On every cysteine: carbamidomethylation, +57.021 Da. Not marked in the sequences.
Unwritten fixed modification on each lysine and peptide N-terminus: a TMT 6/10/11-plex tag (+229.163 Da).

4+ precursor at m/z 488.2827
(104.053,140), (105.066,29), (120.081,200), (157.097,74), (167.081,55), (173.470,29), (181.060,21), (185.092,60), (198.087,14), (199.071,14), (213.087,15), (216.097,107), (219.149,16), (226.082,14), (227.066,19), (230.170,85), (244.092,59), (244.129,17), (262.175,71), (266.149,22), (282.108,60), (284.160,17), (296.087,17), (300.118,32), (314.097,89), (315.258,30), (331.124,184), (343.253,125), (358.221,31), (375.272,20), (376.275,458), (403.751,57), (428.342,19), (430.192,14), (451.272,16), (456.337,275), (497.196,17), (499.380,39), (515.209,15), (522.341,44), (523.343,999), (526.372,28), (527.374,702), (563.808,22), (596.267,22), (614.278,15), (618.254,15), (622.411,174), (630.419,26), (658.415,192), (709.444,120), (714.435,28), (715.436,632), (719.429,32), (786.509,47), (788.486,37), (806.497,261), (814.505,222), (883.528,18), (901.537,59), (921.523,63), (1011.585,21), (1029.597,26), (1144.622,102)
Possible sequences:
- LLAMGVSQDPSVFK: very strong
Molecular formula: C83[13C]8H150N18[15N]2O24S; Theoretical neutral mass: 1949.1062 Da; Share of listed intensity explained: 91%; Protein's organism: Chaetomium thermophilum; Neutral mass: 1949.102 Da
Annotated peaks: 376.275 y1 +K, 523.343 y2 +F, 262.175 y2²⁺, 622.411 y3 +V, 709.444 y4 +S, 806.497 y5 +P, 403.751 y5²⁺, 921.523 y6 +D, 343.253 b1 +L, 456.337 b2 +L, 527.374 b3 +A, 658.415 b4 +M, 715.436 b5 +G, 814.505 b6 +V, 901.537 b7 +S, 1029.597 b8 +Q, 1144.622 b9 +D, 788.486 y5-H2O, 883.528 b7-H2O, 1011.585 b8-H2O, 315.258 a1, 428.342 a2, 499.380 a3, 630.419 a4, 786.509 a6, 157.097 internal-GV, 167.081 internal-PS-H2O, 185.092 internal-PS, 198.087 internal-SQ-H2O, 213.087 internal-DP, 216.097 internal-SQ, 244.092 internal-QD, 244.129 internal-GVS, 266.149 internal-PSV-H2O, 282.108 internal-DPS-H2O, 284.160 internal-PSV, 300.118 internal-DPS, 331.124 internal-SQD, 430.192 internal-VSQD, 104.053 immonium M, 120.081 immonium F, 230.170 cleaved tag

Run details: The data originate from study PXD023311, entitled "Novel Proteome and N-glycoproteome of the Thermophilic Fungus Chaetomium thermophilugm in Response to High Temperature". The sample was sourced from Thermochaetoides thermophila. Sample details: strain: CGMCC 3.17990; material: mycelium; medium: CCM medium; time: 3 days growth; temperature: 30, 50 and 55 °C mixed in one TMT set; fraction: 1. The protease used was trypsin. Spectra were acquired by HCD fragmentation; the instrument was Q Exactive Plus.